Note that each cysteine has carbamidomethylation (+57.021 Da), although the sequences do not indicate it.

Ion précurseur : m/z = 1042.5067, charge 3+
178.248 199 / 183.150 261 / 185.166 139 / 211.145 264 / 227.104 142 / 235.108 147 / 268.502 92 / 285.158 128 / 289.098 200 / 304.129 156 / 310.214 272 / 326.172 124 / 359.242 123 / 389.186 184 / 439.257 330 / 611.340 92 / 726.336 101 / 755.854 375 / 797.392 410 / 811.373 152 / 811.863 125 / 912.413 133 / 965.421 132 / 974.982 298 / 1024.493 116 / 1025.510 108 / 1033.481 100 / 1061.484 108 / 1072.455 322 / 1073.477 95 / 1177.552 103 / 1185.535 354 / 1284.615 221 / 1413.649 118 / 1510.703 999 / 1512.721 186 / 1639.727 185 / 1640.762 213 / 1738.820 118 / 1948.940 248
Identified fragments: internal PI-CO (183.150); internal PI (211.145); internal EP (227.104); b2 (235.108); internal NGL (285.158); internal CQ (289.098); b3-H2O (304.129); internal LVP (310.214); internal VEP (326.172); y3 (359.242); internal PIVE (439.257); y13++ (755.854); y7 (797.392); y14-H2O++ (811.373); y14-NH3++ (811.863); y8 (912.413); b9 (965.421); y17++ (974.982); b10-NH3 (1061.484); y9 (1072.455); b11 (1177.552); y10 (1185.535); y11 (1284.615); y12 (1413.649); y13 (1510.703); y14 (1639.727); y15 (1738.820); y17 (1948.940)
Leading candidate: YASICQANGLVPIVEPEVLCDGEHDLAR
Match confidence: near certain, 99%
Also possible: nothing close
Monoisotopic mass: 3124.4958 Da | Cleavages seen: 13 of 27 | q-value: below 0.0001 | From protein: Fructose-bisphosphate aldolase 2 (aldo-2, P46563) | Residues: 177-204 | Protein's organism: Caenorhabditis elegans | Precursor neutral mass: 3124.498 Da | Residues the ladder does not order: Y1-A2, S3-G9, L10-V11, P12-I13, G22-D25, L26-R28

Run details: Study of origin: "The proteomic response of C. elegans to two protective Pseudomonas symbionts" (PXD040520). Species sampled: Caenorhabditis elegans. Sample details: material: whole body; genotype: wild type; treatment: Pseudomonas lurida MYb11; time: 12 h post L4 (young adult); medium: peptone-free medium plates. Digestion was done with trypsin. The measurements used Orbitrap Fusion Lumos as the mass spectrometer and HCD for fragmentation.